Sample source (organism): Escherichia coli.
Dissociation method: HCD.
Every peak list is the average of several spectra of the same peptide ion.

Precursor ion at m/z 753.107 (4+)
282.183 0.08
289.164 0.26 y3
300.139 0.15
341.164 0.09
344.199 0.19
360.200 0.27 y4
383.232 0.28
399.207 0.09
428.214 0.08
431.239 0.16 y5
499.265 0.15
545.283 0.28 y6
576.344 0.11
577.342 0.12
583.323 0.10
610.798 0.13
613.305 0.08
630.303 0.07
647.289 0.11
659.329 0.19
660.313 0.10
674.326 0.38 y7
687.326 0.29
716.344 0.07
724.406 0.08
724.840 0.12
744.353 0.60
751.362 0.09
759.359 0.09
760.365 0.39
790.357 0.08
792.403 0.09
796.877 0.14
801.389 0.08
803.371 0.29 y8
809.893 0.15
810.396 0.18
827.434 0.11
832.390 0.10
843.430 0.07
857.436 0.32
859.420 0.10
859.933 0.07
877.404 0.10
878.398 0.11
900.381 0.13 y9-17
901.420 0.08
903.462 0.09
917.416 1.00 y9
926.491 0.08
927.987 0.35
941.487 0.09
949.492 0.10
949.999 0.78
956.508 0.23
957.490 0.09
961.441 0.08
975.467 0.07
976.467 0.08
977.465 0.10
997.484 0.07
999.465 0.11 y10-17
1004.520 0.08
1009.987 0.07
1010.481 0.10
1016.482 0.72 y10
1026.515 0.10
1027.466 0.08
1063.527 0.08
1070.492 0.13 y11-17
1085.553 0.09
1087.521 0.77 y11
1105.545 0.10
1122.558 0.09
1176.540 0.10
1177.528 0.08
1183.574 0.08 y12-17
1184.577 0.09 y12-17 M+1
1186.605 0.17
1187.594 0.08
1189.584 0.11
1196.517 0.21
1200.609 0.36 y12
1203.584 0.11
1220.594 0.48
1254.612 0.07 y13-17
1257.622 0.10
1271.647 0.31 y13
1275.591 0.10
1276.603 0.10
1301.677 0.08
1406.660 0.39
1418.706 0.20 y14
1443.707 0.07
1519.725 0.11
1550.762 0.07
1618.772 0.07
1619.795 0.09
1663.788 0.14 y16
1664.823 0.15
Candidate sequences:
- TTTDPM[Oxidation]AVVDWINMFALAVNEENAAGGR (tentative, 60%)
- TTTDPMAVVDW[Oxidation]INMFALAVNEENAAGGR (speculative, 15%)
- TTTDPMAVVDWINM[Oxidation]FALAVNEENAAGGR (speculative, 10%)
These differ only in where the modification sits.
Source protein: L-serine dehydratase 2 (sdaB, P30744) | Position in protein: 253-280 | Organism: Escherichia coli